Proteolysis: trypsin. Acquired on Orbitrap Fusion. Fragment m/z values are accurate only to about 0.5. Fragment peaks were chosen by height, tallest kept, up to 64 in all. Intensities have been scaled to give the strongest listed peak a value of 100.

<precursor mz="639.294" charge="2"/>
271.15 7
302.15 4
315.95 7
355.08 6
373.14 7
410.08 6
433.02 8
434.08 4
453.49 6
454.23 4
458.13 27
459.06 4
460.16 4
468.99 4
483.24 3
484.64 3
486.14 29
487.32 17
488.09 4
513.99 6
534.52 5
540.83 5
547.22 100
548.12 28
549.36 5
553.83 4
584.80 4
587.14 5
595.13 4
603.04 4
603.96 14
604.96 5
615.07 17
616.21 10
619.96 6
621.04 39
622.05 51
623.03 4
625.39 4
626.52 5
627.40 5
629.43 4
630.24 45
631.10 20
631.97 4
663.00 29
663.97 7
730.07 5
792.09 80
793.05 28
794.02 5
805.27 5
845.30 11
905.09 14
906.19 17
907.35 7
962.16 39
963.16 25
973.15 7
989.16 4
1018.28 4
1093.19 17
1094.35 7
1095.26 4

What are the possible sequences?
ALMGIEDDGSNR [confident, 99%]

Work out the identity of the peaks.
433.02 (y_4) | 663.00 (y_6) | 792.09 (y_7) | 905.09 (y_8) | 962.16 (y_9) | 1093.19 (y_10) | 547.22 (y_10(2+)) | 603.96 (y_11(2+)) | 315.95 (b_3) | 373.14 (b_4) | 486.14 (b_5) | 615.07 (b_6) | 730.07 (b_7) | 845.30 (b_8) | 989.16 (b_10) | 355.08 (b_4-H2O) | 458.13 (a_5) | 587.14 (a_6) | 630.24 (parent-H2O(2+)) | 663.97 (y_6+i) | 793.05 (y_7+i) | 963.16 (y_9+i) | 1094.35 (y_10+i)

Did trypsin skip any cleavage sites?
No missed sites.